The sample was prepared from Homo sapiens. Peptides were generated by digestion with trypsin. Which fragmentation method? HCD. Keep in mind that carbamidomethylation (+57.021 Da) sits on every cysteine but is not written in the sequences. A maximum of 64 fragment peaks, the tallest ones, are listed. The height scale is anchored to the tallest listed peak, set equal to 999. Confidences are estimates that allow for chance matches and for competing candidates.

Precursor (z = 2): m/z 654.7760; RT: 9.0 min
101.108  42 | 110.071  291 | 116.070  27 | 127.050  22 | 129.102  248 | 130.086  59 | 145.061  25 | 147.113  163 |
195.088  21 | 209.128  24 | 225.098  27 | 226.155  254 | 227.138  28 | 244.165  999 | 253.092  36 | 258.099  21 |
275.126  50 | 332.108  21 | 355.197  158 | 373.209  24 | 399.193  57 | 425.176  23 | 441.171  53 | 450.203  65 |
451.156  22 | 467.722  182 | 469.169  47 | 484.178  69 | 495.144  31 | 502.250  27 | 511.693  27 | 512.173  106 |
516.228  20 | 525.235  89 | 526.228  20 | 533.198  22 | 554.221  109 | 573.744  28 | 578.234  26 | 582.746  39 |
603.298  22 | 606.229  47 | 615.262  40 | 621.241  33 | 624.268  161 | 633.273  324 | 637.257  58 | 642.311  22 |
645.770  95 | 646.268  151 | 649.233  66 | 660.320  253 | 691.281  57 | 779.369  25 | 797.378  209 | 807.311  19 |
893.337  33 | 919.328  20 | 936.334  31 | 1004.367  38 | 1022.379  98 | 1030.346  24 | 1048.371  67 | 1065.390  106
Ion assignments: 147.113 = y1 +K | 244.165 = y2 +P | 373.209 = y3 +E | 502.250 = y4 +E | 603.298 = y5 +T | 660.320 = y6 +G | 797.378 = y7 +H | 399.193 = y7^2+ | 467.722 = y8^2+ +H | 525.235 = y9^2+ +D | 582.746 = y10^2+ +D | 145.061 = b1 +[+43.0058]-T | 512.173 = b4 +DDH | 649.233 = b5 +H | 1065.390 = b9 | 533.198 = b9^2+ | 129.102 = y1-H2O | 130.086 = y1-NH3 | 226.155 = y2-H2O | 227.138 = y2-NH3 | 355.197 = y3-H2O | 642.311 = y6-H2O | 779.369 = y7-H2O | 516.228 = y9-H2O^2+ | 573.744 = y10-H2O^2+ | 484.178 = a4 | 621.241 = a5 | 645.770 = p-H2O^2+ | 646.268 = p-NH3^2+ | 195.088 = internal HG | 225.098 = internal DH-CO | 253.092 = internal DH | 275.126 = internal HH | 425.176 = internal HGTE | 101.108 = immonium K | 110.071 = immonium H
Top hit: [+43.0058]-TDDHHGTEEPK (very strong, 99%)
Chemical formula: C52H77N17O23
Theoretical neutral mass: 1307.5378 Da
Precursor error: -0.3 ppm
Bond coverage: 10 of 10
Organism: Homo sapiens